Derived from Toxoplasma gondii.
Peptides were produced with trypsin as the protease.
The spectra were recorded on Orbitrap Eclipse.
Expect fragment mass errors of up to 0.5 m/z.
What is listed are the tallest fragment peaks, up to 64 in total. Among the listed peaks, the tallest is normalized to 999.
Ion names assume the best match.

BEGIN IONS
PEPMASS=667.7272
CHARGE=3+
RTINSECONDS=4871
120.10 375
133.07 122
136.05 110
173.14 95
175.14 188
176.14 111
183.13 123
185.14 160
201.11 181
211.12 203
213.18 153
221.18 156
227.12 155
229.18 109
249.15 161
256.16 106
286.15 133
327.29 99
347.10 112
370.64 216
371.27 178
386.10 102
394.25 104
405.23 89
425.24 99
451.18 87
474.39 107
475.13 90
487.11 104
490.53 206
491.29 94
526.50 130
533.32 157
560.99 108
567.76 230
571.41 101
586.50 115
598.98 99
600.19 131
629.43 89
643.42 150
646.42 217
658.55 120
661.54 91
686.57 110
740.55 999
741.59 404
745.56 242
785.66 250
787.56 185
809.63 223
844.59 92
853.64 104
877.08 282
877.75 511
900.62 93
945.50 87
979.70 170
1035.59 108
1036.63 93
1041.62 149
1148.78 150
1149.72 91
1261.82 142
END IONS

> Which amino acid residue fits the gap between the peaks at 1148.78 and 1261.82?
Peak-to-peak difference 113.04; matches leucine or isoleucine (L/I), residue mass 113.08.

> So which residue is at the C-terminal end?
Arginine, symbol R.

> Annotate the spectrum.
{"y(1) +R": 175.14, "y(5)": 586.50, "y(6) +G": 643.42, "y(7) +P": 740.55, "y(8) +I": 853.64, "y(16)++": 877.08, "b(2) +FT": 249.15, "b(7)": 809.63, "b(9) +PE": 1035.59, "b(10) +L": 1148.78, "b(11) +I": 1261.82, "a(2)": 221.18, "immonium F": 120.10, "y(7) isotope": 741.59, "b(10) isotope": 1149.72}

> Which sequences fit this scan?
#1 FTPRPPIPELIPGQAVLR (confidence 0.99)

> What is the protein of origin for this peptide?
Alveolin domain containing intermediate filament IMC15 (ALV5, A0A125YIK3), residues 576 to 593.